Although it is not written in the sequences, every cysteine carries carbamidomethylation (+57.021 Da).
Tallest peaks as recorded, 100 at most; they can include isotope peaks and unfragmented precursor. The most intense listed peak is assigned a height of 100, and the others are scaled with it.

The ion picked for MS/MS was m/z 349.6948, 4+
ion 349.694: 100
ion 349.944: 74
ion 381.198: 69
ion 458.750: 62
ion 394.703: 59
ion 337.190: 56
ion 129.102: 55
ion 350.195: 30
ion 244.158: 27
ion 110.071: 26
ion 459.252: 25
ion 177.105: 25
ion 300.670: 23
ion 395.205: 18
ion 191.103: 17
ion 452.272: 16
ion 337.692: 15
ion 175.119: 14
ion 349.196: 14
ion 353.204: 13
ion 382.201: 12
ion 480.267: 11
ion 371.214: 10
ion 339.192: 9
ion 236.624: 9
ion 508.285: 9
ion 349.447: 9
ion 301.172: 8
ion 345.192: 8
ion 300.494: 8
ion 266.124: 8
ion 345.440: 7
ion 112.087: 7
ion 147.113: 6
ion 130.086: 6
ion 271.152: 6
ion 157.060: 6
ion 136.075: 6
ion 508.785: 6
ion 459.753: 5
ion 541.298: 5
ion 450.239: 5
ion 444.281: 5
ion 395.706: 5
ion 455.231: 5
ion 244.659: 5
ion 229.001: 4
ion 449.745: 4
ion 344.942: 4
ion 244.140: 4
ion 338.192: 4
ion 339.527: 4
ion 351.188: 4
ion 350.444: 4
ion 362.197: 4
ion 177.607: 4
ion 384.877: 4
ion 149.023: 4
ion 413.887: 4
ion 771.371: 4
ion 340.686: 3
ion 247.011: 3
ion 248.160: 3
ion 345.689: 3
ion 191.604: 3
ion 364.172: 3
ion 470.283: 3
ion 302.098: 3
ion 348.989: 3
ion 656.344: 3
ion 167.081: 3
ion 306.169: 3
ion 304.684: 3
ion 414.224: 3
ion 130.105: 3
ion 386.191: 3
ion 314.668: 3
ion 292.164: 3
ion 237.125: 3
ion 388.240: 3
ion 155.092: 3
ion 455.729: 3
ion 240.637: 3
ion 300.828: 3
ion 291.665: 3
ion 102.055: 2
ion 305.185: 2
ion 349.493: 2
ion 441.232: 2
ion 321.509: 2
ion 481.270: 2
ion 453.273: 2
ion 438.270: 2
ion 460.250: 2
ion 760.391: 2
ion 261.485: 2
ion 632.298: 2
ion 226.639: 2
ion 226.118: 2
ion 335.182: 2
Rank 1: RSHVKN(deam)GEVGRR (confidence 99%)
Mods: deamidation on N6 | Formula: C56H98N24O18 | Theoretical neutral mass: 1394.7491 Da | Species: Homo sapiens | Neutral mass: 1394.750 Da
Identified fragments:
175.119 y1 +R
388.240 y3 +GR
130.086 y3+++
244.158 y4++ +V
337.190 y6++ +GE
394.703 y7++ +N(deam)
458.750 y8++ +K
306.169 y8+++
508.285 y9++ +V
339.192 y9+++
384.877 y10+++ +H
413.887 y11+++ +S
244.140 b2 +RS
381.198 b3 +H
191.103 b3++
480.267 b4 +V
240.637 b4++
304.684 b5++ +K
362.197 b6++ +N(deam)
455.231 b8++ +GE
371.214 y3-NH3
470.283 y4-NH3
656.344 y6-NH3
771.371 y7-NH3
386.191 y7-NH3++
449.745 y8-H2O++
450.239 y8-NH3++
364.172 b3-NH3
353.204 a3
452.272 a4
345.192 p-H2O++++
345.440 p-NH3++++
349.694 p++++
302.098 internal-N(deam)GE
102.055 imm. E
110.071 imm. H
112.087 imm. R-NH3
191.604 b3++ isotope
244.659 y4++ isotope
305.185 b5++ isotope
337.692 y6++ isotope
338.192 y6++ 2nd isotope
339.527 y9+++ isotope
345.689 p-NH3++++ isotope
349.944 p++++ isotope
350.195 p++++ 2nd isotope
350.444 p++++ 3rd isotope
382.201 b3 isotope
395.205 y7++ isotope
395.706 y7++ 2nd isotope
414.224 y11+++ isotope
453.273 a4 isotope
455.729 b8++ isotope
459.252 y8++ isotope
459.753 y8++ 2nd isotope
481.270 b4 isotope
508.785 y9++ isotope

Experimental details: In terms of species, the sample is from Homo sapiens. Sample conditions: strain: HEK293T; material: cells. Peptides were generated by digestion with trypsin. The spectra were recorded with HCD fragmentation.